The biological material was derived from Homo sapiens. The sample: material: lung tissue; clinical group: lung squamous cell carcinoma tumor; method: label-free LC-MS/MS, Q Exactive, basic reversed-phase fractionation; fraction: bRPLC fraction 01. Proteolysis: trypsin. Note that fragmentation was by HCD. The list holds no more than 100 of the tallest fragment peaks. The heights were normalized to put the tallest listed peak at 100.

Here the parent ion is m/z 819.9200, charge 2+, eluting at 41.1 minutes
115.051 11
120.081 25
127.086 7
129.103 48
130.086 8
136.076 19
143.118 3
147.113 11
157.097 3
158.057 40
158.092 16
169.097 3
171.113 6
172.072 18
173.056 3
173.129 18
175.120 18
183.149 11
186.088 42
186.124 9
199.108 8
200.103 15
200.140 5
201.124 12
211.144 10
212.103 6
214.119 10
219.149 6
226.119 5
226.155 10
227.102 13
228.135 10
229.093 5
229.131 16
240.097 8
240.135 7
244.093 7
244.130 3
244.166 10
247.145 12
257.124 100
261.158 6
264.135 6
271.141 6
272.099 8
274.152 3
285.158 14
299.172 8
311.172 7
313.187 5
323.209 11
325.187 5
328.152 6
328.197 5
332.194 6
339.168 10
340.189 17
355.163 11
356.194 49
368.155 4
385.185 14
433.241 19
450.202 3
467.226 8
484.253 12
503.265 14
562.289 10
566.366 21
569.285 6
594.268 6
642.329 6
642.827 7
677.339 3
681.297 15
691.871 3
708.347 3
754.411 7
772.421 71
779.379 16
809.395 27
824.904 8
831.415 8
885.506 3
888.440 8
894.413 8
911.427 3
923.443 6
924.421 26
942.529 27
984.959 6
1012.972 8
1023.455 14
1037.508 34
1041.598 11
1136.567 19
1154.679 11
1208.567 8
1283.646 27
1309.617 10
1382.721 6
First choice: (carb)-NVVFVIDKSGSMSGR (high)
Mods: carbamylation on the N-terminus
Calculated mass: 1637.8195 Da
Bond coverage: 10 of 14
Precursor neutral mass: 1637.825 Da
Residues the ladder does not order: G10-G14
Interpreted peaks: 175.120 = y1, 594.268 = y6, 681.297 = y7, 809.395 = y8, 924.421 = y9, 1037.508 = y10, 1136.567 = y11, 1283.646 = y12, 642.329 = y12²⁺, 1382.721 = y13, 691.871 = y13²⁺, 158.057 = b1, 257.124 = b2, 356.194 = b3, 503.265 = b4, 158.092 = y1-NH3, 240.097 = b2-NH3, 339.168 = b3-NH3, 229.131 = a2, 328.197 = a3, 120.081 = imm F, 642.827 = y12²⁺ isotope